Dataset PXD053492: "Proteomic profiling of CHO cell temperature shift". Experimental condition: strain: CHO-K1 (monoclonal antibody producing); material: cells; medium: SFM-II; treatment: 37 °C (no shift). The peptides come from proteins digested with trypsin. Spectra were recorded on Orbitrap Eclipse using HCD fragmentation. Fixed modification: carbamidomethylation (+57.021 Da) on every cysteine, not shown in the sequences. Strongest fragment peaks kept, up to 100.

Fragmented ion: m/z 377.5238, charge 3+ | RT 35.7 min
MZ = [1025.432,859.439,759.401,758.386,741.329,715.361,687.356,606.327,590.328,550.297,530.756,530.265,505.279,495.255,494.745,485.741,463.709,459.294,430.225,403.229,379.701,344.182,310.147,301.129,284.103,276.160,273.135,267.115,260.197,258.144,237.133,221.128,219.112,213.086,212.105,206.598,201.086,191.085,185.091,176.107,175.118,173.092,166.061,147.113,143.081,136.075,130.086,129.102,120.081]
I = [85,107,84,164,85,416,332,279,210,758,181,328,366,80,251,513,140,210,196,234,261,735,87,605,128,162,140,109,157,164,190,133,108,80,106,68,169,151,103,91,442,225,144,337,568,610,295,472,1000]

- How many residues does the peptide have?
  10 residues.

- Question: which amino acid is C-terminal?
  Arginine, R.

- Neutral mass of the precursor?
  1129.550 Da. Working: subtract the proton mass 1.00728 from the m/z, then multiply by 3.

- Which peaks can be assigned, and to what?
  {"y1 +R": 175.118, "y3 +ID": 403.229, "y4 +F": 550.297, "y5 +H": 687.356, "y5 2+": 344.182, "y6 +A": 758.386, "y6 2+": 379.701, "y7 +T": 859.439, "y7 2+": 430.225, "y8 2+ +E": 494.745, "y9 2+ +A": 530.265, "b2 +AA": 143.081, "y8-H2O 2+": 485.741, "TA internal": 173.092, "AE internal": 201.086, "imm F": 120.081}

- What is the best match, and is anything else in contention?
  AAETAHFIDR (firm)

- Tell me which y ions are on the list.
  y1, y3, y4, y5, y6, y7, y8 and y9.

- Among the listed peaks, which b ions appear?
  b2.